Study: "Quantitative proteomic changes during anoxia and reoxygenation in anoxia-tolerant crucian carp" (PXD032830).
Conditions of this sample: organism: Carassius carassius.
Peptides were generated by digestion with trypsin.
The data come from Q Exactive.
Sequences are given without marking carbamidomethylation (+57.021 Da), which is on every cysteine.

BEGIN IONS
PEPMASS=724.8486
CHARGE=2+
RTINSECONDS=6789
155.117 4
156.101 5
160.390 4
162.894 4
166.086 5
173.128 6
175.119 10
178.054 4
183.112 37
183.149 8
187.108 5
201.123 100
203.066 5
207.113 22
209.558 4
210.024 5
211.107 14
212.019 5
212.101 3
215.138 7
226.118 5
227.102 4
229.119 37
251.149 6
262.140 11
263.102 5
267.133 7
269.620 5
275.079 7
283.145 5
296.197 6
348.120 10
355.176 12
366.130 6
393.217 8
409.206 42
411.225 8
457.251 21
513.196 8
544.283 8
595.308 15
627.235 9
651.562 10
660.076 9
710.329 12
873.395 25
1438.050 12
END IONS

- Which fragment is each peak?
  187.108: internal SV; 201.123: a2; 203.066: internal DS; 211.107: b2-H2O; 229.119: b2; 262.140: y2; 263.102: internal FD; 348.120: internal YDS-H2O; 366.130: internal YDS; 409.206: y3; 411.225: b4-H2O; 513.196: internal SFYD; 595.308: y5; 710.329: y6; 873.395: y7

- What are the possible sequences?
  #1 EVISFYDSVFDK - 99%